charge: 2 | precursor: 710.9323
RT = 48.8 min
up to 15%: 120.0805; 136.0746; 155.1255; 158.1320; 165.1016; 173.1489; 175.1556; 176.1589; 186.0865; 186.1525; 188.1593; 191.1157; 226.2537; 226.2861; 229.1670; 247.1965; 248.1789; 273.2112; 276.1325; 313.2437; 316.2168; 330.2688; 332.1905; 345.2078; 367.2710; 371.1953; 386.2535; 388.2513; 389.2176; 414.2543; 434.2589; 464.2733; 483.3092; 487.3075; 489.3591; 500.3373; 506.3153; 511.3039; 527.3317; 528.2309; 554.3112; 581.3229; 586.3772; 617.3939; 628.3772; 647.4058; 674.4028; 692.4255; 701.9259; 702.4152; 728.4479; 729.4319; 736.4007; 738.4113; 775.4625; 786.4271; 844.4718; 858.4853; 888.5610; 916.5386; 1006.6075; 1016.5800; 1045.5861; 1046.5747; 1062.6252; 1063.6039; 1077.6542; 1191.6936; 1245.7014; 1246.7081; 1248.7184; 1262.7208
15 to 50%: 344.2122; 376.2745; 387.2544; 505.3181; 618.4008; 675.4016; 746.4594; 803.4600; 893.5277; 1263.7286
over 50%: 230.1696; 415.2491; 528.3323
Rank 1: [+229.1629]-NAIFQLEK[+229.1629] (99%)
PTMs: a TMT 6/10/11-plex tag on the N-terminus and a TMT 6/10/11-plex tag on K8
Elemental formula: C60[13C]8H111N13[15N]2O17
Calculated mass: 1419.8491 Da
Mass error: +0.6 ppm
Source protein: Ubiquitin-like modifier-activating enzyme 6 (UBA6, A0AVT1)
Organism: Homo sapiens
Stretches of unproven order: none
Marked peaks: {"230.17": "cleaved tag", "415.25": "b2", "528.33": "b3", "344.21": "b1", "376.27": "y1", "893.53": "y5", "803.46": "b5", "387.25": "a2", "618.40": "y3", "675.40": "b4", "505.32": "y2", "746.46": "y4", "500.34": "a3", "1045.59": "b7", "916.54": "b6", "1006.61": "y6", "316.22": "a1", "1077.65": "y7", "729.43": "y4-17", "276.13": "int FQ", "702.42": "precursor-17^2", "120.08": "F immonium", "775.46": "a5", "647.41": "a4", "728.45": "y4-18", "701.93": "precursor-18^2", "487.31": "y2-18", "389.22": "int IFQ", "786.43": "b5-17", "511.30": "b3-17"}

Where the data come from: The sample derives from Homo sapiens. Proteins were subjected to digestion with trypsin. Instrument and fragmentation method: Orbitrap Fusion, HCD.